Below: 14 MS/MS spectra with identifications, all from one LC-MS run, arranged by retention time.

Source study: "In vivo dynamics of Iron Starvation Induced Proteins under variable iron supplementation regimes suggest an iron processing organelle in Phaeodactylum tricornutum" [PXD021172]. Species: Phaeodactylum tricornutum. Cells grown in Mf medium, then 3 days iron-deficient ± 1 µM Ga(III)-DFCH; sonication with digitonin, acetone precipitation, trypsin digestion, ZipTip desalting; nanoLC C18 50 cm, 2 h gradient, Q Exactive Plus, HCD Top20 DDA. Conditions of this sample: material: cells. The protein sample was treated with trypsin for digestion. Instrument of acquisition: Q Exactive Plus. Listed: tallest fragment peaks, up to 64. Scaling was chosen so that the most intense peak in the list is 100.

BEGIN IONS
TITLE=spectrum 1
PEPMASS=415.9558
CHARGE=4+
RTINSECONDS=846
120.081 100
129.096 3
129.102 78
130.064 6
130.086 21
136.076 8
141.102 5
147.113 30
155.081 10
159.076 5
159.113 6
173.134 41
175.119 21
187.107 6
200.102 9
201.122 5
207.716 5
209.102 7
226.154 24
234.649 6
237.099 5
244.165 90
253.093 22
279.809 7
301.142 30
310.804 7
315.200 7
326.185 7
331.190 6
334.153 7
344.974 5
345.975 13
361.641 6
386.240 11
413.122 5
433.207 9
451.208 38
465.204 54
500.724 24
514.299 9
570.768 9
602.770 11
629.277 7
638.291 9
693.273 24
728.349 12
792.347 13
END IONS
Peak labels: 147.113 (y1+), 244.165 (y2+), 315.200 (y3+), 386.240 (y4+), 514.299 (y6+), 331.190 (y7++), 253.093 (b2+), 693.273 (b6+), 792.347 (b7+), 465.204 (b8++), 500.724 (b9++), 334.153 (b9+++), 602.770 (b11++), 638.291 (b12++), 129.102 (y1-H2O+), 130.086 (y1-NH3+), 226.154 (y2-H2O+), 728.349 (b7-CH4SO+), 629.277 (b12-H2O++), 200.102 (int(GAA)), 209.102 (int(HA)), 120.081 (imm F)
ID: HDVM[Oxidation]GHVHAFGAAAPK [99%]
Modifications: oxidation on M4
Monoisotopic mass: 1659.7940 Da
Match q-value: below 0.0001
Protein match: Adenylosuccinate lyase (PTTT1_LOCUS28640, A0A8J9S8I6)
Location: 99-114
Neutral mass: 1659.794 Da

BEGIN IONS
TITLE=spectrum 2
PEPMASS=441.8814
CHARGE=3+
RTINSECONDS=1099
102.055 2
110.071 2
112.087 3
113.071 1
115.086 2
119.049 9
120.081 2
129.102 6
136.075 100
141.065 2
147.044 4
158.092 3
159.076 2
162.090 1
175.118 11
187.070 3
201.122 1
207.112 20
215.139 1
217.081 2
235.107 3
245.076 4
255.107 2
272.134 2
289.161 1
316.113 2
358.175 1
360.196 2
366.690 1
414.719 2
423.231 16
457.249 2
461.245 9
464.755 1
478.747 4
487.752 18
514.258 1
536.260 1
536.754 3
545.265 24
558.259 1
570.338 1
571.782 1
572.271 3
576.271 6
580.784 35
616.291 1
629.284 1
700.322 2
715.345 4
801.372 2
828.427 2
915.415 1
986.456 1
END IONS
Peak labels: 175.118 (y1+), 289.161 (y2+), 360.196 (y3+), 461.245 (y4+), 576.271 (y5+), 366.690 (y6++), 423.231 (y7++), 487.752 (y8++), 545.265 (y9++), 580.784 (y10++), 235.107 (b2+), 158.092 (y1-NH3+), 272.134 (y2-NH3+), 558.259 (y5-H2O+), 715.345 (y6-NH3+), 358.175 (y6-NH3++), 828.427 (y7-NH3+), 414.719 (y7-NH3++), 478.747 (y8-H2O++), 536.260 (y9-H2O++), 536.754 (y9-NH3++), 571.782 (y10-H2O++), 572.271 (y10-NH3++), 207.112 (a2+), 159.076 (int(AD-CO)), 187.070 (int(AD)), 217.081 (int(DT)), 245.076 (int(DE)), 316.113 (int(ADE)), 514.258 (int(DELR)), 102.055 (imm E), 112.087 (imm R-NH3), 136.075 (imm Y)
ID: YADELRDTANR [99%]
Modifications: none
Monoisotopic mass: 1322.6215 Da
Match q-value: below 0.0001
Protein match: fructose-bisphosphate aldolase (PTTT1_LOCUS32960, A0A8J9X6Q1)
Location: 49-59
Neutral mass: 1322.622 Da

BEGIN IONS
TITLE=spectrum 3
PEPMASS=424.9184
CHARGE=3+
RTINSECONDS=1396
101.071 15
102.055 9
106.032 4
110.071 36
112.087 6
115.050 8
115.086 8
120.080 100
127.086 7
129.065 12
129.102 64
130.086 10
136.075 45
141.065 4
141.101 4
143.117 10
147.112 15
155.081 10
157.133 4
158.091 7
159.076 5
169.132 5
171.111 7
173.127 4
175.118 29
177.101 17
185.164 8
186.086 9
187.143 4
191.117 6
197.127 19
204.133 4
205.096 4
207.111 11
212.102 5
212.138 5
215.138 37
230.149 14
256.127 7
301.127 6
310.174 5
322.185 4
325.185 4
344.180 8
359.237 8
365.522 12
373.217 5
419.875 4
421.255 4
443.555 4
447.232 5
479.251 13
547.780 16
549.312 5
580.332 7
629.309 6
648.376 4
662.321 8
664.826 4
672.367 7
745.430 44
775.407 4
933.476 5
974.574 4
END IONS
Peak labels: 175.118 (y1+), 322.185 (y2+), 421.255 (y3+), 549.312 (y4+), 648.376 (y5+), 745.430 (y6+), 373.217 (y6++), 974.574 (y8+), 580.332 (y10++), 171.111 (b2+), 158.091 (y1-NH3+), 143.117 (a2+), 325.185 (int(PVQ)), 101.071 (imm Q), 112.087 (imm R-NH3), 120.080 (imm F)
ID: IGQTKPVQVFR [99%]
Modifications: none
Monoisotopic mass: 1271.7350 Da
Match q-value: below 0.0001
Protein match: Helicase C-terminal domain-containing protein (PTTT1_LOCUS24061, A0A8J9S5L4)
Location: 255-265
Neutral mass: 1271.733 Da
Looks chimeric with: EIPGTLSQHYK [z=3] - 147.112 (y1+), 310.174 (y2+), 447.232 (y3+), 662.321 (y5+), 775.407 (y6+), 933.476 (y8+)

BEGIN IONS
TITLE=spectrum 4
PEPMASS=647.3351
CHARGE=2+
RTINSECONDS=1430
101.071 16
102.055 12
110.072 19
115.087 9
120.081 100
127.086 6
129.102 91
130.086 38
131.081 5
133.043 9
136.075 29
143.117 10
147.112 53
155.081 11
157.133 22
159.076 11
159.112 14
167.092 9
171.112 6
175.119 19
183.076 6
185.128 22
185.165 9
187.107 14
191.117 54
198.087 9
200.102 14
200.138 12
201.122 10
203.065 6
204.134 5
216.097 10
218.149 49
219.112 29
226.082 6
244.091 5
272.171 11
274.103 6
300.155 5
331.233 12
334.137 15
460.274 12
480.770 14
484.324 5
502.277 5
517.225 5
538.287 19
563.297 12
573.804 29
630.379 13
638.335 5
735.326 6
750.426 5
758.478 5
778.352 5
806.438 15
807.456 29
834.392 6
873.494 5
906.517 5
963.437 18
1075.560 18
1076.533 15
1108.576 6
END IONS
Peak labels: 147.112 (y1+), 218.149 (y2+), 331.233 (y3+), 460.274 (y4+), 630.379 (y6+), 758.478 (y7+), 873.494 (y8+), 480.770 (y9++), 1075.560 (y10+), 538.287 (y10++), 573.804 (y11++), 219.112 (b2+), 334.137 (b3+), 735.326 (b7+), 834.392 (b8+), 963.437 (b9+), 129.102 (y1-H2O+), 130.086 (y1-NH3+), 200.138 (y2-H2O+), 201.122 (y2-NH3+), 191.117 (a2+), 638.335 (prec-H2O++), 143.117 (int(AV-CO)), 157.133 (int(IA-CO)), 171.112 (int(AV)), 185.128 (int(IA)), 203.065 (int(DS)), 274.103 (int(ADS)), 300.155 (int(AVE)), 102.055 (imm E), 120.081 (imm F)
ID: FADSDKAVEIAK [99%]
Modifications: none
Monoisotopic mass: 1292.6612 Da
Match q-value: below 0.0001
Protein match: Uncharacterized protein (PHATRDRAFT_54686, B7G2A6)
Location: 565-576
Neutral mass: 1292.656 Da

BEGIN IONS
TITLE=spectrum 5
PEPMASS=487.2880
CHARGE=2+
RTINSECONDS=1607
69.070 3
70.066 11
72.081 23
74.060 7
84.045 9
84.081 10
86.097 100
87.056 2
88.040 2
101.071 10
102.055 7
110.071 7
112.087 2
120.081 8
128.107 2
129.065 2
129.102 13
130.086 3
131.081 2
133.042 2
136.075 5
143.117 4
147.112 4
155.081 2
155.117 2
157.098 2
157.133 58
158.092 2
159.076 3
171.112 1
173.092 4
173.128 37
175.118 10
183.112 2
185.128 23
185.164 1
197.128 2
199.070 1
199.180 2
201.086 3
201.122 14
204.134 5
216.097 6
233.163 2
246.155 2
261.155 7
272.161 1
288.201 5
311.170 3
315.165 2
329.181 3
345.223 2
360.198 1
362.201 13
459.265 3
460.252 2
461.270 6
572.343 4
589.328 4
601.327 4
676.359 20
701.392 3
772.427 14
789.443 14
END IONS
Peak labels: 147.112 (y1+), 204.134 (y2+), 261.155 (y3+), 362.201 (y4+), 461.270 (y5+), 589.328 (y6+), 676.359 (y7+), 789.443 (y8+), 185.128 (b2+), 129.102 (y1-H2O+), 130.086 (y1-NH3+), 157.133 (a2+), 131.081 (int(TG-CO)), 159.076 (int(TG)), 173.128 (int(IS-CO)), 183.112 (int(IS-H2O)), 201.122 (int(IS)), 216.097 (int(SQ)), 311.170 (int(ISQ-H2O)), 315.165 (int(SQV)), 329.181 (int(ISQ)), 72.081 (imm V), 74.060 (imm T), 84.045 (imm Q-NH3), 84.081 (imm K-NH3), 86.097 (imm L/I), 101.071 (imm Q)
ID: AIISQVTGGK [99%]
Modifications: none
Monoisotopic mass: 972.5604 Da
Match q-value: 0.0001
Protein match: Cytochrome c-553 (PTTT1_LOCUS44180, A0A8J9TW36)
Location: 69-78
Neutral mass: 972.561 Da

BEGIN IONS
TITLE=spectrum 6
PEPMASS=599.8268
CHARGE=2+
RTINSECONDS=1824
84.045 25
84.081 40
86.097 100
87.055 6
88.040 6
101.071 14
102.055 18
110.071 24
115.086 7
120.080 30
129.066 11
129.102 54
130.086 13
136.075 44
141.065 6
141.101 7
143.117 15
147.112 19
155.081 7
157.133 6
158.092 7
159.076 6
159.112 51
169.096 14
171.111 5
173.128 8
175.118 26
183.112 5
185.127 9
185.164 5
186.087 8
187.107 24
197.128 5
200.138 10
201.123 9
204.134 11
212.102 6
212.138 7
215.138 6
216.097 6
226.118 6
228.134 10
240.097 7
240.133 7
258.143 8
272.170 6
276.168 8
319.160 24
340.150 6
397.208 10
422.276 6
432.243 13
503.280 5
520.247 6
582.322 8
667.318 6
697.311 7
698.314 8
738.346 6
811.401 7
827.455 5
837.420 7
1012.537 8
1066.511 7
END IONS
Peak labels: 147.112 (y1+), 422.276 (y3+), 827.455 (y6+), 1012.537 (y8+), 187.107 (b2+), 258.143 (b3+), 129.102 (y1-H2O+), 130.086 (y1-NH3+), 169.096 (b2-H2O+), 240.133 (b3-H2O+), 159.112 (a2+), 84.045 (imm E-H2O), 84.081 (imm K-NH3), 86.097 (imm L/I), 87.055 (imm N), 102.055 (imm E), 120.080 (imm F), 136.075 (imm Y)
ID: SVANYEIFKK [99%]
Modifications: none
Monoisotopic mass: 1197.6394 Da
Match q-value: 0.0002
Protein match: glutamate synthase (ferredoxin) (PHATRDRAFT_56605, B7FPU3)
Location: 958-967
Neutral mass: 1197.639 Da

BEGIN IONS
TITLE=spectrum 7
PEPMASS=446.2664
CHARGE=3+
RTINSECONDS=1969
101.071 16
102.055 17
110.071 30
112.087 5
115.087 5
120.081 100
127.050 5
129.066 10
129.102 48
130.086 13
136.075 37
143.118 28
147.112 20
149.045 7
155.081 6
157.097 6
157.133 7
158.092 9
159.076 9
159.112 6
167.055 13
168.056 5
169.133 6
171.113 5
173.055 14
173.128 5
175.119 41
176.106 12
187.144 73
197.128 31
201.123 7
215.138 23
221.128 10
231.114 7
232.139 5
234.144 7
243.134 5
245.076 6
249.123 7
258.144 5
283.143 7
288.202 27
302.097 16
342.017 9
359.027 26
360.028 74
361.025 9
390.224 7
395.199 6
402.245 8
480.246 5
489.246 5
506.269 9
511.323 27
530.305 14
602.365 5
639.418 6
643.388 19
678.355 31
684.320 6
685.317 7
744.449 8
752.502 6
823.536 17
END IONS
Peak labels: 147.112 (y1+), 511.323 (y5+), 639.418 (y6+), 752.502 (y7+), 823.536 (y8+), 157.097 (b2+), 130.086 (y1-NH3+), 129.102 (a2+), 102.055 (imm E)
ID: VGDEIALKPGPIK [99%]
Modifications: none
Monoisotopic mass: 1335.7762 Da
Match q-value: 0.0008
Protein match: Oxidoreductase FAD/NAD(P)-binding domain-containing protein (PTTT1_LOCUS55217, A0A8J9SJS1)
Location: 279-291
Neutral mass: 1335.777 Da

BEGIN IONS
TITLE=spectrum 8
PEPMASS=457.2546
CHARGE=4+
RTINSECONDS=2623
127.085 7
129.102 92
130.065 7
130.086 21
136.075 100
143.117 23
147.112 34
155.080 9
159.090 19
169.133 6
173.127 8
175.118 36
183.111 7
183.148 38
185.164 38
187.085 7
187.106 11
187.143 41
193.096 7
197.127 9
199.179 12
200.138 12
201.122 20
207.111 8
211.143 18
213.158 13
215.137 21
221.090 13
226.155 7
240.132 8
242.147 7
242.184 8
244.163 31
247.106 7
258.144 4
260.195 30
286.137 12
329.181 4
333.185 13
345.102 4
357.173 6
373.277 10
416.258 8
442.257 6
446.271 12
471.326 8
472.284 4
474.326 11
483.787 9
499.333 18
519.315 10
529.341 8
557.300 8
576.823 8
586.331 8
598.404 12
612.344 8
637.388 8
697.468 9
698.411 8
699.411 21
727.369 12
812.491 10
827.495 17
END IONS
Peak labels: 147.112 (y1+), 260.195 (y2+), 373.277 (y3+), 187.143 (y3++), 474.326 (y4+), 637.388 (y5+), 200.138 (b2+), 329.181 (b3+), 129.102 (y1-H2O+), 130.086 (y1-NH3+), 242.184 (y2-H2O+), 183.111 (b2-NH3+), 136.075 (imm Y)
ID: AKELFEKDVEYTILK [99%]
Modifications: none
Monoisotopic mass: 1824.9873 Da
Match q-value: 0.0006
Protein match: Protein translocase subunit SecA (secA, B7FNY2)
Location: 309-323
Neutral mass: 1824.989 Da
Looks chimeric with: TLLNPLSR [z=2] - 175.118 (y1+), 215.137 (b2+), 472.284 (y4+), 586.331 (y5+), 699.411 (y6+), 812.491 (y7+)

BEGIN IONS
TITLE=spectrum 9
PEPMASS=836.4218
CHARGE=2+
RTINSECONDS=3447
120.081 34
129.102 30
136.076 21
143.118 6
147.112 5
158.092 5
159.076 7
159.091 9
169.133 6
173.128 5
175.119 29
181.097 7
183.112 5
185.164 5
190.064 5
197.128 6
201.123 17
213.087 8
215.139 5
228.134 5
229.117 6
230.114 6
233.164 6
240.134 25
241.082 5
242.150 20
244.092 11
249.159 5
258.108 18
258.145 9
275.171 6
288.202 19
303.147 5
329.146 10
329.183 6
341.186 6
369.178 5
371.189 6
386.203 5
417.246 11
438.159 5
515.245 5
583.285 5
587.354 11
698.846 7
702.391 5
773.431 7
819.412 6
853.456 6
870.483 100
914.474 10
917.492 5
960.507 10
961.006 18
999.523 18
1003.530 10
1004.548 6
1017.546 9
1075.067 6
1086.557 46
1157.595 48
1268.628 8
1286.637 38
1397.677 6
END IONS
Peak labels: 175.119 (y1+), 288.202 (y2+), 417.246 (y3+), 587.354 (y5+), 773.431 (y6+), 870.483 (y7+), 999.523 (y8+), 1086.557 (y9+), 1157.595 (y10+), 1286.637 (y11+), 258.145 (b3+), 386.203 (b4+), 515.245 (b5+), 158.092 (y1-NH3+), 853.456 (y7-NH3+), 1268.628 (y11-H2O+), 1397.677 (y12-NH3+), 698.846 (y12-H2O++), 240.134 (b3-H2O+), 369.178 (b4-NH3+), 159.076 (int(AS)), 173.128 (int(SL-CO)), 183.112 (int(SL-H2O)), 201.123 (int(SL)), 230.114 (int(QE-CO)), 242.150 (int(LQ)), 258.108 (int(QE)), 329.146 (int(QEA)), 329.183 (int(SLQ)), 583.285 (int(PWGLE)), 159.091 (imm W)
ID: GSLQEASEPWGLEIR [99%]
Modifications: none
Monoisotopic mass: 1670.8264 Da
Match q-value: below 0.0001
Protein match: Band 7 domain-containing protein (PTTT1_LOCUS1349, A0A8J9SD25)
Location: 178-192
Neutral mass: 1670.829 Da

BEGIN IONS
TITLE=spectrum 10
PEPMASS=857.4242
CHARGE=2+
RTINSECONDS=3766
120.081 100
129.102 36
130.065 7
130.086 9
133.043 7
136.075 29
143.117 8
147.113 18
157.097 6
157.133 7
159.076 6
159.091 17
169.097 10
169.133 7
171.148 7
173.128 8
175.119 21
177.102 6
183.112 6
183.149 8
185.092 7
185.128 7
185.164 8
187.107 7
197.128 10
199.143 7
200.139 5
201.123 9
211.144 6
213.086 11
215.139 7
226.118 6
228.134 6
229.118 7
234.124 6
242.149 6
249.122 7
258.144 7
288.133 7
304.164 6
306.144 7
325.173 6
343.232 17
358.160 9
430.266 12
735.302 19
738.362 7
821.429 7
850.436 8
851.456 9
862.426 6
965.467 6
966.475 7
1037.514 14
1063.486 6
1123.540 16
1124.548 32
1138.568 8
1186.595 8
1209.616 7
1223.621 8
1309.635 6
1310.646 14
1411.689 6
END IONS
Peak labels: 147.113 (y1+), 343.232 (y3+), 430.266 (y4+), 850.436 (y7+), 965.467 (y8+), 1123.540 (y10+), 1309.635 (y12+), 157.097 (b2+), 304.164 (b3+), 130.086 (y1-NH3+), 129.102 (a2+), 258.144 (int(VSA)), 288.133 (int(GFT-H2O)), 306.144 (int(GFT)), 120.081 (imm F), 133.043 (imm C(cam))
ID: VGFTSVSADLC[Carbamidomethyl]FSPVK [90%]
Modifications: carbamidomethylation on C11
Monoisotopic mass: 1712.8444 Da
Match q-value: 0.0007
Protein match: UTP-monosaccharide-1-phosphate uridylyltransferase (PHATRDRAFT_54493, B7FZ25)
Location: 416-431
Neutral mass: 1712.834 Da

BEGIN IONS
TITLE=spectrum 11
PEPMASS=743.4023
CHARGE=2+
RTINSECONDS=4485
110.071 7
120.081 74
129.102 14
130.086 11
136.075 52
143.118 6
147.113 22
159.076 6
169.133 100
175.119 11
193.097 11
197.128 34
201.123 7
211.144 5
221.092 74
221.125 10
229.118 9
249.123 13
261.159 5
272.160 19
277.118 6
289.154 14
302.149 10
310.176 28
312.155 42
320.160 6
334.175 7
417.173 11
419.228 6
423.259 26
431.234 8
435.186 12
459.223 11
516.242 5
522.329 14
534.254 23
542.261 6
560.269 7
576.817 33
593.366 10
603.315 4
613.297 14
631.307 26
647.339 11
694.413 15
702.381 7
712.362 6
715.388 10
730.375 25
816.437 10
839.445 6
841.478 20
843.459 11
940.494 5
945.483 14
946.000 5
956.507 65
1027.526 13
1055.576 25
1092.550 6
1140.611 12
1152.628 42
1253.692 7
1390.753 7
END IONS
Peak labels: 147.113 (y1+), 310.176 (y2+), 423.259 (y3+), 522.329 (y4+), 593.366 (y5+), 694.413 (y6+), 841.478 (y7+), 956.507 (y8+), 1055.576 (y9+), 1152.628 (y10+), 576.817 (y10++), 221.092 (b2+), 334.175 (b3+), 129.102 (y1-H2O+), 130.086 (y1-NH3+), 193.097 (a2+), 169.133 (int(PV-CO)), 197.128 (int(PV)), 211.144 (int(LP)), 249.123 (int(FT)), 272.160 (int(TAV)), 302.149 (int(FTA-H2O)), 312.155 (int(PVD)), 320.160 (int(FTA)), 419.228 (int(FTAV)), 435.186 (int(DFTA)), 459.223 (int(PVDF)), 560.269 (int(PVDFT)), 631.307 (int(PVDFTA)), 120.081 (imm F), 136.075 (imm Y)
ID: YGLPVDFTAVLYK [99%]
Modifications: none
Monoisotopic mass: 1484.7915 Da
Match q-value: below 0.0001
Protein match: V-type proton ATPase subunit C (PHATRDRAFT_55482, B7FTS7)
Location: 387-399
Neutral mass: 1484.790 Da

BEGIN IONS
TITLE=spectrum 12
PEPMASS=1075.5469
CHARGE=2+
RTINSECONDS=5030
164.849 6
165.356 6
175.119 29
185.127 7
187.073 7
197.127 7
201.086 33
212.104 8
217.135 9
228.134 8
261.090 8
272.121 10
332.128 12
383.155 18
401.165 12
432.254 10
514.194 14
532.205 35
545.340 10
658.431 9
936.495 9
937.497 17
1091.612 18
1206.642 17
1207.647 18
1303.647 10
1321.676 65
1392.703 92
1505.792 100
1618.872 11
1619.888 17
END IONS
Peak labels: 175.119 (y1+), 432.254 (y4+), 545.340 (y5+), 658.431 (y6+), 1091.612 (y10+), 1206.642 (y11+), 1321.676 (y12+), 1392.703 (y13+), 1505.792 (y14+), 1618.872 (y15+), 201.086 (b2+), 272.121 (b3+), 401.165 (b4+), 532.205 (b5+), 1303.647 (y12-H2O+), 383.155 (b4-H2O+), 514.194 (b5-H2O+), 185.127 (int(LA)), 187.073 (int(AD)), 261.090 (int(EM)), 332.128 (int(AEM)), 1207.647 (y11+ isotope), 1619.888 (y15+ isotope)
ID: EAAEMILADDNFATIISAVR [99%]
Modifications: none
Monoisotopic mass: 2149.0725 Da
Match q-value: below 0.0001
Protein match: Cation-transporting P-type ATPase N-terminal domain-containing protein (PHATRDRAFT_23629, B7GCD8)
Location: 706-725
Neutral mass: 2149.079 Da

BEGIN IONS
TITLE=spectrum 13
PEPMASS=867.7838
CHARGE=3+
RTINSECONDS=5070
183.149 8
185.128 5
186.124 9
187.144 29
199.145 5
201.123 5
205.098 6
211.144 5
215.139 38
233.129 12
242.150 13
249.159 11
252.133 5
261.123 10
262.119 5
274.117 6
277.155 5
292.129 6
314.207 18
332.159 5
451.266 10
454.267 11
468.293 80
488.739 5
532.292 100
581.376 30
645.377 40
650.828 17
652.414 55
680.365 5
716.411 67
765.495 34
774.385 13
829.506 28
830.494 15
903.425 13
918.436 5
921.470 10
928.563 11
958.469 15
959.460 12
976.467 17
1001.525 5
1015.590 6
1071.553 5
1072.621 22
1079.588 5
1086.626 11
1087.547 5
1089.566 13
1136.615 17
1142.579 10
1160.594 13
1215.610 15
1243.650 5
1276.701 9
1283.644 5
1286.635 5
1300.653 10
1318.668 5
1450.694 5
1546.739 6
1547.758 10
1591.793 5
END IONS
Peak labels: 532.292 (y4+), 645.377 (y5+), 716.411 (y6+), 829.506 (y7+), 1079.588 (y9+), 1136.615 (y10+), 1001.525 (y18++), 976.467 (b9+), 1089.566 (b10+), 1160.594 (b11+), 1318.668 (b13+), 468.293 (y4-CH4SO+), 581.376 (y5-CH4SO+), 652.414 (y6-CH4SO+), 765.495 (y7-CH4SO+), 928.563 (y8-CH4SO+), 1015.590 (y9-CH4SO+), 1072.621 (y10-CH4SO+), 1276.701 (y12-CH4SO+), 454.267 (b5-H2O+), 958.469 (b9-H2O+), 959.460 (b9-NH3+), 1071.553 (b10-H2O+), 1142.579 (b11-H2O+), 1243.650 (b12-H2O+), 1300.653 (b13-H2O+), 1591.793 (b16-H2O+), 262.119 (int(GFG)), 274.117 (int(FGS-H2O)), 292.129 (int(FGS))
ID: IGTTVQDNFLATGFGSYLALPIM[Oxidation]R [90%]
Modifications: oxidation on M23
Monoisotopic mass: 2600.3309 Da
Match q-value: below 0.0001
Protein match: Proteasome subunit beta (PTTT1_LOCUS20904, A0A8J9S5M1)
Location: 149-172
Neutral mass: 2600.330 Da

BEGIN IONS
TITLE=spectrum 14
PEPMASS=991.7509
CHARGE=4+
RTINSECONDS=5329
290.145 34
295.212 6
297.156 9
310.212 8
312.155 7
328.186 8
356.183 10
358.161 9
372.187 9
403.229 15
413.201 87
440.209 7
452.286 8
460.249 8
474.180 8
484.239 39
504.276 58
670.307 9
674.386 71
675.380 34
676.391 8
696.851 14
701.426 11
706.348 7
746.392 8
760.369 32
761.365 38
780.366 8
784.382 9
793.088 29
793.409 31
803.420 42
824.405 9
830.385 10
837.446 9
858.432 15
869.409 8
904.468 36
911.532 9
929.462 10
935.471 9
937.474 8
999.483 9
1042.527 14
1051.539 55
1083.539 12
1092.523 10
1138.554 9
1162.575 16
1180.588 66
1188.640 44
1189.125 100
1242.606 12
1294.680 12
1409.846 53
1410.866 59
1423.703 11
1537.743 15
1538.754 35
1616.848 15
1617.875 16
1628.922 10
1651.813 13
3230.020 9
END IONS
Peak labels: 290.145 (y2+), 403.229 (y3+), 504.276 (y4+), 674.386 (y6+), 803.420 (y7+), 904.468 (y8+), 1051.539 (y9+), 1180.588 (y10+), 1537.743 (y13+), 1162.575 (y10-H2O+), 760.369 (y13-H2O++), 706.348 (b15-NH3++), 1092.523 (b22-NH3++), 328.186 (int(VVE)), 358.161 (int(VEE)), 474.180 (int(EESQ))
ID: IIAQAADKVGDTGSTVVEESQTLIDEIEFTEGLTIDR [90%]
Modifications: none
Monoisotopic mass: 3962.9848 Da
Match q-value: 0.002
Protein match: 60 kDa chaperonin (PTTT1_LOCUS29181, A0A8J9X3L6)
Location: 24-60
Neutral mass: 3962.974 Da